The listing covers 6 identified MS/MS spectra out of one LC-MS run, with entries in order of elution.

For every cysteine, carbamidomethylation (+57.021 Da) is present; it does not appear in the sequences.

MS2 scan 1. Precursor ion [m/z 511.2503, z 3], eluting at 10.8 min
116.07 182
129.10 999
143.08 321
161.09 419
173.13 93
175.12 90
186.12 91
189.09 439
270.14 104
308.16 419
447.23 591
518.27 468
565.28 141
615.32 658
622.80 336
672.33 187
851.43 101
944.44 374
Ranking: {"STVN[Deamidated]GKAEEPAGASGR": "90%"}
Chemical formula: C61H102N20O26
Bond coverage: 8 of 15
Annotation:
  161.09 a_2
  175.12 y_1
  186.12 internal GK
  189.09 b_2
  270.14 b_3-H2O
  308.16 y_7++
  447.23 y_5
  518.27 y_6
  565.28 y_12++
  615.32 y_7
  622.80 y_13++
  672.33 y_14++
  944.44 y_10

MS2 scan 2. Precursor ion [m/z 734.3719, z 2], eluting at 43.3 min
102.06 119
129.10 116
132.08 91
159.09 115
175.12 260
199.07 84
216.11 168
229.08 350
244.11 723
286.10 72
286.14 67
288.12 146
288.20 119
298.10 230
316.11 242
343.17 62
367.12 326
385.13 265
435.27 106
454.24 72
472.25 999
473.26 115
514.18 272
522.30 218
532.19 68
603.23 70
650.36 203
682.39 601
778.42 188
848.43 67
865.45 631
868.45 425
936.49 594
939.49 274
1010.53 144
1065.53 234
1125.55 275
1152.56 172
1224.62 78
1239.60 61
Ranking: {"GWVDAAGEPLPGGGGK": "90%"}
Chemical formula: C65H98N18O21
Bond coverage: 7 of 15
Annotation:
  102.06 imm. E
  129.10 y_1-H2O
  159.09 imm. W
  216.11 a_2
  244.11 b_2
  286.14 internal VDA
  343.17 b_3
  472.25 y_6
  682.39 y_8
  868.45 y_10
  939.49 y_11
  1010.53 y_12
  1125.55 y_13
  1224.62 y_14

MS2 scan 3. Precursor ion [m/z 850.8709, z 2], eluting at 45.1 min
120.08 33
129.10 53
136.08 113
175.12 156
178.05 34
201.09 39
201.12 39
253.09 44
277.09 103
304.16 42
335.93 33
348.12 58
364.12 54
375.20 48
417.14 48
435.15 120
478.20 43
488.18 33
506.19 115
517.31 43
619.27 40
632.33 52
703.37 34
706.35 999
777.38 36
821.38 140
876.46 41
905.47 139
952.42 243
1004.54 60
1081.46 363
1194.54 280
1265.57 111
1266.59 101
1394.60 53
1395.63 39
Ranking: {"ASM[Oxidation]EALEMDPSFAER at M+1": "99%"}
Chemical formula: C70H110N18O27S2
Bond coverage: 9 of 14
Annotation:
  120.08 imm. F
  175.12 y_1
  201.09 internal EA
  277.09 internal M[Oxidation]E
  304.16 y_2
  348.12 internal M[Oxidation]EA
  364.12 internal SM[Oxidation]E
  375.20 y_3
  417.14 b_4-H2O
  435.15 b_4
  478.20 a_5
  488.18 b_5-H2O
  506.19 b_5
  619.27 b_6
  706.35 y_6
  821.38 y_7
  952.42 y_8
  1081.46 y_9
  1194.54 y_10
  1265.57 y_11

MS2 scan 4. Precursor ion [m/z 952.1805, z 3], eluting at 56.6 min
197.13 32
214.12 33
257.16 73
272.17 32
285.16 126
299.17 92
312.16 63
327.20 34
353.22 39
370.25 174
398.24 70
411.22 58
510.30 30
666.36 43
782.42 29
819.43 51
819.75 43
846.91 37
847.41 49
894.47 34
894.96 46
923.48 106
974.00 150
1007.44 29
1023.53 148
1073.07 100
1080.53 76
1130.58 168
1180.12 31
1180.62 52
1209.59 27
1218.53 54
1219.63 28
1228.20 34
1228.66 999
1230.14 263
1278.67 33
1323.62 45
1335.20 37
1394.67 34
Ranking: {"LAGGVPVDVVTGPEAGYRVTVEQLEAAR at M+1": "90%"}
Chemical formula: C125H205N35O41
Bond coverage: 10 of 27
Annotation:
  197.13 internal VP
  214.12 internal GGV
  285.16 internal AGGV
  299.17 b_4
  312.16 internal PVD
  353.22 internal GVPV
  370.25 a_5
  398.24 b_5
  411.22 internal VPVD
  510.30 internal PVDVV
  894.96 y_16++
  923.48 y_17++
  974.00 y_18++
  1023.53 y_19++
  1073.07 y_20++
  1130.58 y_21++
  1180.12 y_22++
  1180.62 y_22++ isotope
  1219.63 y_23-H2O++
  1335.20 y_26++

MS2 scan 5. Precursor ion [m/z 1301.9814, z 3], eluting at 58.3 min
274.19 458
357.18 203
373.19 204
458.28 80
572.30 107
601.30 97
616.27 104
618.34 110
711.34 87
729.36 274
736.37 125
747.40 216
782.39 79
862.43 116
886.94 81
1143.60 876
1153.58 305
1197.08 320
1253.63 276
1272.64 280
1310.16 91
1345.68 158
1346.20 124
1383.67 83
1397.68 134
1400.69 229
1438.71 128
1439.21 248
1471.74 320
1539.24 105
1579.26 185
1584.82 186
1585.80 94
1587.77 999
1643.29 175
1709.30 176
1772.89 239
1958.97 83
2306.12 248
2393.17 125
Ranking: {"IMAGLDQPSNGEAILSPSYSVGMLAQEPALDETKDVR at M+1": "99%"}
Chemical formula: C167H272N44O59S2
Bond coverage: 21 of 36
Annotation:
  274.19 y_2
  357.18 internal LDQ
  373.19 b_4
  572.30 y_10++
  601.30 b_6
  711.34 b_7-H2O
  729.36 b_7
  736.37 y_13++
  747.40 y_6
  862.43 y_7
  886.94 y_16++
  1143.60 y_10
  1153.58 y_21++
  1197.08 y_22++
  1253.63 y_23++
  1272.64 y_11
  1310.16 y_24++
  1345.68 y_25++
  1383.67 y_12-NH3
  1397.68 b_14
  1400.69 y_12
  1438.71 y_27++
  1439.21 y_27++ isotope
  1471.74 y_13
  1539.24 y_29++
  1579.26 y_30-NH3++
  1584.82 y_14
  1587.77 y_30++
  1643.29 y_31-NH3++
  1709.30 y_32++
  1772.89 y_16
  1958.97 y_18
  2306.12 y_21
  2393.17 y_22

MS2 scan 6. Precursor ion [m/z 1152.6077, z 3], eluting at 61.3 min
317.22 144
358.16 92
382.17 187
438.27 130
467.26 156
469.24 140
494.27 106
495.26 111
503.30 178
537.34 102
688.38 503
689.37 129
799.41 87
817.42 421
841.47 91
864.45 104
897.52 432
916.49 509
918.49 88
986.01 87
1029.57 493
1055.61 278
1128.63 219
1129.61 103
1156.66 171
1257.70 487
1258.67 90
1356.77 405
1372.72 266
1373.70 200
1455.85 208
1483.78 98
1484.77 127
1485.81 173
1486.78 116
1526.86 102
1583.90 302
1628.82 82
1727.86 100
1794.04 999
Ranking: {"AQTSVIQLAAEKGSVEDLELDEVLVEGQWGIK at M+1": "90%"}
Chemical formula: C152H248N38O53
Bond coverage: 13 of 31
Annotation:
  317.22 y_3
  358.16 internal EDL
  469.24 b_5-H2O
  503.30 y_4
  688.38 y_6
  799.41 y_7-H2O
  817.42 y_7
  841.47 b_8
  864.45 b_17++
  916.49 y_8
  1029.57 y_9
  1128.63 y_10
  1257.70 y_11
  1372.72 y_12
  1484.77 y_27++
  1485.81 y_13
  1727.86 b_17

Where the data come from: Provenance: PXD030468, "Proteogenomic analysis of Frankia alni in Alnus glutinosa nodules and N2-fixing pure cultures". The sample was prepared from Frankia alni. Experimental condition: strain: ACN14a. Peptides were produced with trypsin as the protease. Measurements were performed with Q Exactive HF as the instrument.